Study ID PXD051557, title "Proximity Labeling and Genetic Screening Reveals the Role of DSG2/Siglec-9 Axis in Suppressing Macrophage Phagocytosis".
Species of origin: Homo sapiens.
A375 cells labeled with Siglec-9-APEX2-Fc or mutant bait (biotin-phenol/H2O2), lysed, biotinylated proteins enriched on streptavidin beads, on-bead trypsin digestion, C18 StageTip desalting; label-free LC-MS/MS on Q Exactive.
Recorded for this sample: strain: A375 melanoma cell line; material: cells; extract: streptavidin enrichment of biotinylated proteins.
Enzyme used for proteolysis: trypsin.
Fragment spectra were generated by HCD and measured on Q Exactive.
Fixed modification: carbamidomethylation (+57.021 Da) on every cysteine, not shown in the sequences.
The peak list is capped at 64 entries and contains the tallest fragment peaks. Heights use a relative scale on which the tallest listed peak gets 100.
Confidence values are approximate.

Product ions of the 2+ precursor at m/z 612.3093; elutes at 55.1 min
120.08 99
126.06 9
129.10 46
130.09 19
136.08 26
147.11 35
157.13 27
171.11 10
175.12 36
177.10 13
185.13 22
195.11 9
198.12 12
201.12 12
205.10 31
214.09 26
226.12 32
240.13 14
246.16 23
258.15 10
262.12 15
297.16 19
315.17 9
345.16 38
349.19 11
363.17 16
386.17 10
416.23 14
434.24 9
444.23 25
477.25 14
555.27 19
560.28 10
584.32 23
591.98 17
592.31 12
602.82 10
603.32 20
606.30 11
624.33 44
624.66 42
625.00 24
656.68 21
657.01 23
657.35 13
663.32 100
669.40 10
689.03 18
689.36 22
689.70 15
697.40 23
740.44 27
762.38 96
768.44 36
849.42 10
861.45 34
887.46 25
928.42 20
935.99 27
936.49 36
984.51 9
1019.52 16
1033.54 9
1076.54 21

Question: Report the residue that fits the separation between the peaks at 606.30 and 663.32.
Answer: The gap equals 57.02 and corresponds to glycine (G), which has a residue mass of 57.02.

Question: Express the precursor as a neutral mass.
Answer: 1222.604 Da [(m/z − 1.00728) × 2].

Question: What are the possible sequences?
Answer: FGGTVVGEQAMK
How sure: almost certain

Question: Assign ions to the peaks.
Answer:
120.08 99 immonium F
126.06 9 ?
129.10 46 y1-18
130.09 19 y1-17
136.08 26 ?
147.11 35 y1
157.13 27 ?
171.11 10 ?
175.12 36 ?
177.10 13 a2
185.13 22 ?
195.11 9 ?
198.12 12 ?
201.12 12 ?
205.10 31 b2
214.09 26 ?
226.12 32 ?
240.13 14 internal-GTV-18
246.16 23 ?
258.15 10 internal-GTV
262.12 15 b3
297.16 19 ?
315.17 9 internal-GGTV
345.16 38 b4-18
349.19 11 y3
363.17 16 b4
386.17 10 internal-GEQA
416.23 14 ?
434.24 9 ?
444.23 25 b5-18
477.25 14 y4
555.27 19 ?
560.28 10 ?
584.32 23 ?
591.98 17 ?
592.31 12 ?
602.82 10 ?
603.32 20 ?
606.30 11 y5
624.33 44 ?
624.66 42 ?
625.00 24 ?
656.68 21 ?
657.01 23 ?
657.35 13 ?
663.32 100 y6
669.40 10 ?
689.03 18 ?
689.36 22 ?
689.70 15 ?
697.40 23 ?
740.44 27 ?
762.38 96 y7
768.44 36 ?
849.42 10 ?
861.45 34 y8
887.46 25 ?
928.42 20 ?
935.99 27 ?
936.49 36 ?
984.51 9 ?
1019.52 16 y10
1033.54 9 ?
1076.54 21 y11

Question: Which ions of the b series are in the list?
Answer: b2, b3 and b4.

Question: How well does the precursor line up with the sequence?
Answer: We calculate m/z 612.3081, so the error is +2.0 ppm.

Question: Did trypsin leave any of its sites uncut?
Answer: Missed sites: 0.

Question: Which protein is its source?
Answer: Integrin alpha-6 (ITGA6, P23229), residues 849 to 860.